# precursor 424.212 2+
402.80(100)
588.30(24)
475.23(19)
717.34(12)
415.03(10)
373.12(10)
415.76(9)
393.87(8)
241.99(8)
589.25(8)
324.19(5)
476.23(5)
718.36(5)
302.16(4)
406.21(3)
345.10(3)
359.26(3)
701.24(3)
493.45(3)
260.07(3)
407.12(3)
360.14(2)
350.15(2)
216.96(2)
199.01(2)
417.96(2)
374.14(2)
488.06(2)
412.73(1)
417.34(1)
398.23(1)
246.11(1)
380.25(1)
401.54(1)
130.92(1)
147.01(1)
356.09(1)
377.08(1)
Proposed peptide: (carb)-SEIDNVK (good)
Molecular formula: C34H58N10O15; Bonds covered: 5 of 6; Order not shown by the fragments: D4-N5
Ions assigned:
y5: 588.30
y4: 475.23
y6: 717.34
prec-H2O++: 415.03
b3: 373.12
b2-H2O: 241.99
y5 13C: 589.25
y4 13C: 476.23
y6 13C: 718.36
a3: 345.10
y6++: 359.26
b6: 701.24
b2: 260.07
y6-H2O++: 350.15
b3 13C: 374.14
y2: 246.11

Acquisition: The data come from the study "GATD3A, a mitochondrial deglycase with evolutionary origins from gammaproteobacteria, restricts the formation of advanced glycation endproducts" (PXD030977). Sample origin: Mus musculus. Sample conditions: strain: C57BL/6J; material: heart left ventricle mitochondria; genotype: Gatd3a FLAG knock-in (homozygous); extract: anti-FLAG co-immunoprecipitation of GATD3A. Proteolytic enzyme: trypsin. Spectra from Orbitrap Fusion Lumos, fragmentation method CID. Fragment m/z values are accurate only to about 0.5.